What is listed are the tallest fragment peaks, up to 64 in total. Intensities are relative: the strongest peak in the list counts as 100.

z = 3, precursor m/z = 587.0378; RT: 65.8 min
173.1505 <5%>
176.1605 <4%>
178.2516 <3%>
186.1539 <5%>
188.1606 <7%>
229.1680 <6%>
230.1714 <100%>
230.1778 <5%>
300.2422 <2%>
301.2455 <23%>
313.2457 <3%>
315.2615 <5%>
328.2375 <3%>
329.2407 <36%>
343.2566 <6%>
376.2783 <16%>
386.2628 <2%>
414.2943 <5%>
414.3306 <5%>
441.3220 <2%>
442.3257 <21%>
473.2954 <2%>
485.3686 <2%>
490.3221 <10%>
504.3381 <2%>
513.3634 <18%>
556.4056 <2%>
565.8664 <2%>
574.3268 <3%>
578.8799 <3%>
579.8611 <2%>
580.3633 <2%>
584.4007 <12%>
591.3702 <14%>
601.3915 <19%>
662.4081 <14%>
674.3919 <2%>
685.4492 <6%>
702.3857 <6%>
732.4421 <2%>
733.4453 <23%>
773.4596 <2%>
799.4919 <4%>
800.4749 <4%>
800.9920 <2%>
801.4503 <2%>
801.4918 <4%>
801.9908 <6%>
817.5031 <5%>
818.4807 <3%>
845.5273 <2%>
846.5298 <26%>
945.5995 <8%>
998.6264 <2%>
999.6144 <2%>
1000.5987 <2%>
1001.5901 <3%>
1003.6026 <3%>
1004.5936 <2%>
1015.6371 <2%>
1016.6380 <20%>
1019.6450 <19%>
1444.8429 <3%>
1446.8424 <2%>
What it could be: {"[+229.1629]-LAC[+57.0215]QVK[+229.1629]PQK[+229.1629]": "90%"}
Chemical formula: C70[13C]12H142N17[15N]3O19S
Calculated monoisotopic mass: 1758.0794 Da
Precursor error: +6.9 ppm
Intensity explained: 32%
Cleavages seen: 8 of 8
Species: Desulfitobacterium hafniense
Neutral mass: 1758.092 Da
Ions assigned:
173.1505 <5%> "?"
176.1605 <4%> "?"
178.2516 <3%> "?"
186.1539 <5%> "?"
188.1606 <7%> "?"
229.1680 <6%> "?"
230.1714 <100%> "cleaved tag"
230.1778 <5%> "?"
300.2422 <2%> "?"
301.2455 <23%> "?"
313.2457 <3%> "?"
315.2615 <5%> "a1"
328.2375 <3%> "?"
329.2407 <36%> "?"
343.2566 <6%> "b1"
376.2783 <16%> "y1"
386.2628 <2%> "?"
414.2943 <5%> "b2"
414.3306 <5%> "?"
441.3220 <2%> "?"
442.3257 <21%> "?"
473.2954 <2%> "?"
485.3686 <2%> "?"
490.3221 <10%> "?"
504.3381 <2%> "y2"
513.3634 <18%> "?"
556.4056 <2%> "?"
565.8664 <2%> "?"
574.3268 <3%> "b3"
578.8799 <3%> "?"
579.8611 <2%> "b6++"
580.3633 <2%> "b6++ 13C"
584.4007 <12%> "?"
591.3702 <14%> "?"
601.3915 <19%> "y3"
662.4081 <14%> "?"
674.3919 <2%> "a4"
685.4492 <6%> "?"
702.3857 <6%> "b4"
732.4421 <2%> "?"
733.4453 <23%> "?"
773.4596 <2%> "a5"
799.4919 <4%> "?"
800.4749 <4%> "?"
800.9920 <2%> "?"
801.4503 <2%> "b5"
801.4918 <4%> "?"
801.9908 <6%> "?"
817.5031 <5%> "?"
818.4807 <3%> "?"
845.5273 <2%> "?"
846.5298 <26%> "?"
945.5995 <8%> "?"
998.6264 <2%> "?"
999.6144 <2%> "?"
1000.5987 <2%> "?"
1001.5901 <3%> "?"
1003.6026 <3%> "?"
1004.5936 <2%> "?"
1015.6371 <2%> "?"
1016.6380 <20%> "?"
1019.6450 <19%> "?"
1444.8429 <3%> "?"
1446.8424 <2%> "?"

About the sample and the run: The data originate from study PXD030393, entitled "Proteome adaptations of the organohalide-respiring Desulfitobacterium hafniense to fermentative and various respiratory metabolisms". The sample analysed here came from Desulfitobacterium hafniense DCB-2. The proteins had been digested by trypsin. Instrument: Orbitrap Fusion Lumos; fragmentation: HCD.